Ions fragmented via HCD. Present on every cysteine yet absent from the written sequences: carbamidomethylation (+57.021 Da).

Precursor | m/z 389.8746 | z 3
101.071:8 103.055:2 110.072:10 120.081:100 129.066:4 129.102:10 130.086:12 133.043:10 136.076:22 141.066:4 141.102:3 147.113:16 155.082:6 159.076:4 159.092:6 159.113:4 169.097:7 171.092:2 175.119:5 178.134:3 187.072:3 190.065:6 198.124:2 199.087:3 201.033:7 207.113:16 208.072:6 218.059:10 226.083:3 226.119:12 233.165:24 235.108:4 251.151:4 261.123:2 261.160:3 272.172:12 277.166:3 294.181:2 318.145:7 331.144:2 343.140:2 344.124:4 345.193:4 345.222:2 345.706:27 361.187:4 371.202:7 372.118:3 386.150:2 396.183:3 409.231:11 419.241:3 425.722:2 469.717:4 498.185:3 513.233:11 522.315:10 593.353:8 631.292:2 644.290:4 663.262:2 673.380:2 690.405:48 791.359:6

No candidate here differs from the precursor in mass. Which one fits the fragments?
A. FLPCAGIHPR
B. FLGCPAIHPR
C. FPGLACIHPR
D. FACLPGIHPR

The answer is B. Series b and y, matched ions: 5 for A, 9 for B, 4 for C and 4 for D.

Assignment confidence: 0.99
Assignments: 120.081 (imm. F), 690.405 (y6), 345.706 (y6^2+), 233.165 (a2), 272.172 (y2), 409.231 (y3), 522.315 (y4), 110.072 (imm. H), 218.059 (internal-GC), 133.043 (imm. C(cam)), 593.353 (y5), 169.097 (internal-PA), 190.065 (internal-GC-CO), 175.119 (y1), 251.151 (internal-IH), 141.102 (internal-PA-CO), 261.160 (b2), 419.241 (internal-PAIH), 331.144 (internal-LGC), 673.380 (y6-NH3), 425.722 (y7^2+), 386.150 (internal-GCPA)